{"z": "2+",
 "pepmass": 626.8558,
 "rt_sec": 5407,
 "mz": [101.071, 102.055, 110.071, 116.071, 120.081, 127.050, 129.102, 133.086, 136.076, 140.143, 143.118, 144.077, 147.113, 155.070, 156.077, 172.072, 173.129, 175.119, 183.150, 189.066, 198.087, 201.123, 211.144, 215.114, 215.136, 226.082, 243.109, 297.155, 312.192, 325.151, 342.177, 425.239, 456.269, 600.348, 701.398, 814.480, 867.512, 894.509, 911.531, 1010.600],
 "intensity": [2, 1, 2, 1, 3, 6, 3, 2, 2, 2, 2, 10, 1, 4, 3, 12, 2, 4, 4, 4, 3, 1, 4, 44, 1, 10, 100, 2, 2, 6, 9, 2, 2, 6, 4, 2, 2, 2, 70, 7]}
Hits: {"[Carbamidomethyl]-NAVPITPTLNR": "likely, 75%"}
Peak assignments:
144.077	a1
172.072	b1
175.119	y1
183.150	PI-CO internal
211.144	PI internal
215.114	a2
226.082	b2-NH3
243.109	b2
312.192	PIT internal
325.151	b3-NH3
342.177	b3
456.269	y8++
600.348	y5
701.398	y6
814.480	y7
894.509	y8-NH3
911.531	y8
1010.600	y9

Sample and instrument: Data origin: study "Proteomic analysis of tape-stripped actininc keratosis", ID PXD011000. The sample derives from Homo sapiens. The sample: material: skin stratum corneum (tape strip); clinical group: actinic keratosis lesion. The digesting enzyme was trypsin. Acquired on Q Exactive with HCD.